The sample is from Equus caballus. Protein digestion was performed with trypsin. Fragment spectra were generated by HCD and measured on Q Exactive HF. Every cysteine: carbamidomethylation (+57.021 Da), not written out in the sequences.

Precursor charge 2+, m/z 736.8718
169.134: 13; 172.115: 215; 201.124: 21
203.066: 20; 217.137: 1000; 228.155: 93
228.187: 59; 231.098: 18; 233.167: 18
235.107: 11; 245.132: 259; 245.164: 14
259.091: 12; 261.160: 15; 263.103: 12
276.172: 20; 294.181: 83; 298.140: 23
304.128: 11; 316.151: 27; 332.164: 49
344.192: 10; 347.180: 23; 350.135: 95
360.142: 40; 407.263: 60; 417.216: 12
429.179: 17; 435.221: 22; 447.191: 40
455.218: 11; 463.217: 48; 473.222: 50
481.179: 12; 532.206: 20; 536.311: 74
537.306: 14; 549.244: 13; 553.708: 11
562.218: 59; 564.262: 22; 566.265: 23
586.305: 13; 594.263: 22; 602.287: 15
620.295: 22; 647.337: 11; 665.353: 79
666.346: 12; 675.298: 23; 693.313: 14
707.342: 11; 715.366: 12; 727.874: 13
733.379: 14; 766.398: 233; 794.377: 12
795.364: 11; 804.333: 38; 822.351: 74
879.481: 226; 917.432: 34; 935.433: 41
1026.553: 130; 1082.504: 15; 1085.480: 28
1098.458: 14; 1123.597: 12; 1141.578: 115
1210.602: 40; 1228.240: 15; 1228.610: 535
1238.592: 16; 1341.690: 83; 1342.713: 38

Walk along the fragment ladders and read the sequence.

The precursor ion (m/z 736.8718, charge 2+) has a neutral mass of 1471.729 Da.

Here is the y series, read from the C-terminus and starting from water plus a proton (19.018):
y2 294.181: +275.163 = perhaps F + K (order unknown)
y3 407.263: +113.082 = L/I
y4 536.311: +129.048 = E
y5 665.353: +129.042 = E
y6 766.398: +101.045 = T
y7 879.481: +113.083 = L/I
y8 1026.553: +147.072 = F
y9 1141.578: +115.025 = D
y10 1228.610: +87.032 = S
y11 1341.690: +113.080 = L/I
Delta (MH+ - last y): 131.05 = M

b series (read from the N-terminus; start 1.007, a proton):
b2 245.132: +244.125 = perhaps F + P, or L/I + M (order unknown)
b3 332.164: +87.032 = S
b4 447.191: +115.027 = D
b5 594.263: +147.072 = F
b6 707.342: +113.079 = L/I

Sequence with mass gaps: MLSDFLTEEL<gap 275.163>. Each L may be isoleucine.

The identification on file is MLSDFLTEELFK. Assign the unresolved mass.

FK accounts for the 275.163 gap (calc. 275.163).
Whole peptide: calculated 1471.727 Da, measured 1471.729.

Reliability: 0.99
Annotation: int. LS (201.124); int. SD (203.066); a_2 (217.137); int. TE (231.098); int. FL-CO (233.167); int. DF-CO (235.107); b_2 (245.132); int. EE (259.091); int. FL (261.160); int. DF (263.103); y_2-H2O (276.172); y_2 (294.181); int. LSD-H2O (298.140); int. LSD (316.151); b_3 (332.164); int. SDF (350.135); int. TEE (360.142); y_3 (407.263); b_4-H2O (429.179); b_4 (447.191); int. LSDF (463.217); int. LTEE (473.222); y_4 (536.311); a_5 (566.265); b_5 (594.263); y_5-H2O (647.337); y_5 (665.353); b_6 (707.342); precursor-H2O++ (727.874); y_6 (766.398); y_7 (879.481); y_8 (1026.553); y_9 (1141.578); y_10-H2O (1210.602); y_10 (1228.610); y_11 (1341.690)